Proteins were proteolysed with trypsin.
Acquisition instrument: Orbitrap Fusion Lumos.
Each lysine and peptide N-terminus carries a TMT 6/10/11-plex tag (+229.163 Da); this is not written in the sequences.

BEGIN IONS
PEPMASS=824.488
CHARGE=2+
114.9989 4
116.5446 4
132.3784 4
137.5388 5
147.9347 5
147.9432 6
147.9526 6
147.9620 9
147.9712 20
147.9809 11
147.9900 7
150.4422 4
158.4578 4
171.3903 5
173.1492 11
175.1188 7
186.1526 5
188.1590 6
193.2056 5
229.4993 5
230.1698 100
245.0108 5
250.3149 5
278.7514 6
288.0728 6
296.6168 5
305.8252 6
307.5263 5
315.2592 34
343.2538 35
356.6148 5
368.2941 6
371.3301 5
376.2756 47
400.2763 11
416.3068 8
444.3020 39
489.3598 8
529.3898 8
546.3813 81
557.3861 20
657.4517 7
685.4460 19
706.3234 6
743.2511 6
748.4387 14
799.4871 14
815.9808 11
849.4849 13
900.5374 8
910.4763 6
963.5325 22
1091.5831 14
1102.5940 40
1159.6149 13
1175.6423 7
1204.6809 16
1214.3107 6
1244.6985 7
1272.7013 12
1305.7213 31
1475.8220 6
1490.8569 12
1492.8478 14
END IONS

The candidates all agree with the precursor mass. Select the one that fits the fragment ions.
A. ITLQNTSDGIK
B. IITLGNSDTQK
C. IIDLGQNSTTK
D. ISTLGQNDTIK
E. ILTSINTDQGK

Best fit: A

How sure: 99%
What each peak is: cleaved tag = 230.1698; y3 = 546.3813; y1 = 376.2756; b8 = 1102.5940; b2 = 444.3020; b1 = 343.2538; a1 = 315.2592; y10 = 1305.7213; y7 = 963.5325; b3 = 557.3861; b4 = 685.4460; y9 = 1204.6809; y8 = 1091.5831; b5 = 799.4871; y5 = 748.4387; y6 = 849.4849; b9 = 1159.6149; b10 = 1272.7013; precursor-NH3 2+ = 815.9808; a3 = 529.3898; y2 = 489.3598; b6 = 900.5374; a2 = 416.3068; a4 = 657.4517; a10 = 1244.6985